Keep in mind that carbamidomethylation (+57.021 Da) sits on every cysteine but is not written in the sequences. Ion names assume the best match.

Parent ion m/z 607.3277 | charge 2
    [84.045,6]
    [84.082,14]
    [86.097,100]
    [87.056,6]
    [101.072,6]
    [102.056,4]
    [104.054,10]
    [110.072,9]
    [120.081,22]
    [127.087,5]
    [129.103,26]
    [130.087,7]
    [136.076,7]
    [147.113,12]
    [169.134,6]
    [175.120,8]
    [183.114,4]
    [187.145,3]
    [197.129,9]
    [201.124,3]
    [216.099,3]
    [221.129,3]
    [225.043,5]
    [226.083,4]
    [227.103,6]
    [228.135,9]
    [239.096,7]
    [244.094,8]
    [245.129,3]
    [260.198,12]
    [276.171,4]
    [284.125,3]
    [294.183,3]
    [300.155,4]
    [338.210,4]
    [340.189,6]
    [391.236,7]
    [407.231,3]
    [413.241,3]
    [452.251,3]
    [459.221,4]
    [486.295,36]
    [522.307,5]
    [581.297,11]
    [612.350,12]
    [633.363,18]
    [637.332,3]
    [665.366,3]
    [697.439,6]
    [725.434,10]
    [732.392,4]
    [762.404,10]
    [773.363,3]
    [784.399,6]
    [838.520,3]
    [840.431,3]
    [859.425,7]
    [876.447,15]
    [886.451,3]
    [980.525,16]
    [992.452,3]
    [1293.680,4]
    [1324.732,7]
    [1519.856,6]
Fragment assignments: [(147.113, "y1"), (260.198, "y2"), (486.295, "y4"), (633.363, "y5"), (762.404, "y6"), (876.447, "y7"), (338.210, "b3"), (452.251, "b4"), (581.297, "b5"), (129.103, "y1-H2O"), (130.087, "y1-NH3"), (859.425, "y7-NH3"), (84.045, "a1"), (197.129, "a2"), (216.099, "int NE-CO"), (226.083, "int NE-H2O"), (227.103, "int PE"), (228.135, "int LN"), (244.094, "int NE"), (245.129, "int FP"), (340.189, "int PEL"), (84.082, "K-NH3 immonium"), (86.097, "L/I immonium"), (87.056, "N immonium"), (101.072, "Q immonium"), (102.056, "E immonium"), (120.081, "F immonium")]
Proposed sequence: [-17.0265]-QLLNEFPELK - firm
Mods: cyclisation to pyroglutamate on the N-terminus
Calculated monoisotopic mass: 1212.6390 Da
Error: +1.5 ppm
Explained intensity: 65%
Bonds covered: 6 of 9
Taxon: Enterobacter cloacae

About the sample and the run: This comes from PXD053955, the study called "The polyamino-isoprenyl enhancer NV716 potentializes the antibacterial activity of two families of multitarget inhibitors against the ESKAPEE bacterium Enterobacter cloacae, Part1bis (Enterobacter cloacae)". This sample is of Enterobacter cloacae origin. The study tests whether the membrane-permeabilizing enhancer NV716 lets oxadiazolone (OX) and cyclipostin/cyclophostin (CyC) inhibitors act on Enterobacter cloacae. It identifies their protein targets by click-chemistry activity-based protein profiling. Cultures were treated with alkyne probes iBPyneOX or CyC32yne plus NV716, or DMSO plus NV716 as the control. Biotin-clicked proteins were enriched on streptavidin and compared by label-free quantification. Sample details: strain: ATCC 23355; material: cell lysate; extract: streptavidin enrichment of click-labelled proteins. The digestion used trypsin. Measured on Q Exactive Plus. The software merged each recognised isotope cluster into one peak at charge 1.